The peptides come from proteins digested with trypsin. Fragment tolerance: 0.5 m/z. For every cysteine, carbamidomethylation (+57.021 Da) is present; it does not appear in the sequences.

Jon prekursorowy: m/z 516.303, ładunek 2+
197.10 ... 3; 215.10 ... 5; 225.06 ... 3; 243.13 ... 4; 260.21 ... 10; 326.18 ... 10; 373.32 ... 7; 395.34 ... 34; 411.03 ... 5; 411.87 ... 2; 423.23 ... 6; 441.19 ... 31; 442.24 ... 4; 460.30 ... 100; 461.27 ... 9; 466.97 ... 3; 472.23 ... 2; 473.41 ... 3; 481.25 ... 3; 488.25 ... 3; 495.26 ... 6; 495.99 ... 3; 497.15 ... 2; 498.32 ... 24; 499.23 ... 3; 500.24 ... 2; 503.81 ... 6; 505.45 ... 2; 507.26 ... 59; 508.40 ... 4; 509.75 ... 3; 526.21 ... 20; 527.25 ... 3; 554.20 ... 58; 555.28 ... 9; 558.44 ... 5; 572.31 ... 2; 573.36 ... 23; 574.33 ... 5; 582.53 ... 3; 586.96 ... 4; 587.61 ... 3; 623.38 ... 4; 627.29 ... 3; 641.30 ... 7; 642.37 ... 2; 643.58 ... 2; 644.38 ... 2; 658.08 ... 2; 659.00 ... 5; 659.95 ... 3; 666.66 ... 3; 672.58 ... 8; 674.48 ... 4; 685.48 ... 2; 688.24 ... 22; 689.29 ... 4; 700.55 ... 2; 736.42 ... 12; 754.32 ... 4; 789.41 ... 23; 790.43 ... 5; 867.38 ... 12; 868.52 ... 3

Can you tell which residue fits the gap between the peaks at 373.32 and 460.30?
Subtraction gives 86.98, which matches the residue mass of serine (S) (87.03).

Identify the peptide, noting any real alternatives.
- EITDISILK [confident, 99%]

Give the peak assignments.
215.10: a2, 225.06: b2-H2O, 260.21: y2, 326.18: b3-H2O, 373.32: y3, 395.34: y7++, 441.19: b4-H2O, 460.30: y4, 461.27: y4 isotope, 507.26: precursor-H2O++, 554.20: b5-H2O, 555.28: b5-H2O isotope, 572.31: b5, 573.36: y5, 574.33: y5 isotope, 641.30: b6-H2O, 642.37: b6-H2O isotope, 688.24: y6, 689.29: y6 isotope, 754.32: b7-H2O, 789.41: y7, 790.43: y7 isotope, 867.38: b8-H2O, 868.52: b8-H2O isotope

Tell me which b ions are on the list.
b5.

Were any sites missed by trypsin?
Zero.

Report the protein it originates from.
Leucine-rich repeat-containing protein 23 (CGI_10025690, K1RCL9), residues 85 to 93 (other genes whose proteins hold it: 2).